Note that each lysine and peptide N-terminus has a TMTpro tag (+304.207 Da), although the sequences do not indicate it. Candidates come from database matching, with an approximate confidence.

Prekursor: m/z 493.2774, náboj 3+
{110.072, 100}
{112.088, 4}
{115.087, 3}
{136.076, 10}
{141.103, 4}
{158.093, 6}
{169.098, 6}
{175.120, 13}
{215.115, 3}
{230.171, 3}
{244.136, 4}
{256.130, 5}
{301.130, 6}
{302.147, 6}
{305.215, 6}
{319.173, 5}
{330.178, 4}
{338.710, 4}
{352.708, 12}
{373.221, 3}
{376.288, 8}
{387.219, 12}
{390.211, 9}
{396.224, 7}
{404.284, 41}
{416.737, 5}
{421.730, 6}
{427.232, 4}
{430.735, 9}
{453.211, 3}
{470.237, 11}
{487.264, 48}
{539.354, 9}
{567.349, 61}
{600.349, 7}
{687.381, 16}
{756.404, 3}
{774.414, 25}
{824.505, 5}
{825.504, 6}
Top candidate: VYHSSLPASGR, confident
PTMs: only the fixed ones; Monoisotopic mass: 1476.8010 Da; Precursor error: +6.4 ppm; Protein: Tapasin (Tapbp, Q9R233); Protein's organism: Mus musculus; Measured neutral mass: 1476.810 Da; Residues the ladder does not order: S9-G10
Matched peaks:
- 110.072: immonium H
- 112.088: immonium R-NH3
- 136.076: immonium Y
- 141.103: internal PA-CO
- 158.093: y1-NH3
- 169.098: internal PA
- 175.120: y1
- 215.115: y2-NH3
- 244.136: y5++
- 256.130: internal PAS
- 301.130: internal YH
- 302.147: y3-NH3
- 305.215: tag ion
- 319.173: y3
- 352.708: b3++
- 376.288: a1
- 387.219: b4-H2O++
- 390.211: y4
- 396.224: b4++
- 404.284: b1
- 430.735: b5-H2O++
- 470.237: y5-NH3
- 487.264: y5
- 539.354: a2
- 567.349: b2
- 600.349: y6
- 687.381: y7
- 756.404: y8-H2O
- 774.414: y8

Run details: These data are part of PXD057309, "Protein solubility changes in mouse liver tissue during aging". Organism(s): Mus musculus. The study examines how protein solubility changes in mouse liver with age, profiling soluble and insoluble (insolubilome) protein fractions. Liver tissue fractions from mice of different ages were TMT 18-plex labelled, pooled and fractionated, so each run holds all conditions. Liver fractions run on short gels, in-gel trypsin digestion, TMT 18-plex labelling, pooled, basic pH reverse-phase offline fractionation, nano C18 acidic LC-MS/MS (90 min) in data-dependent HCD mode. Proteolysis: trypsin. Instrument: Orbitrap Exploris 480; fragmentation: HCD.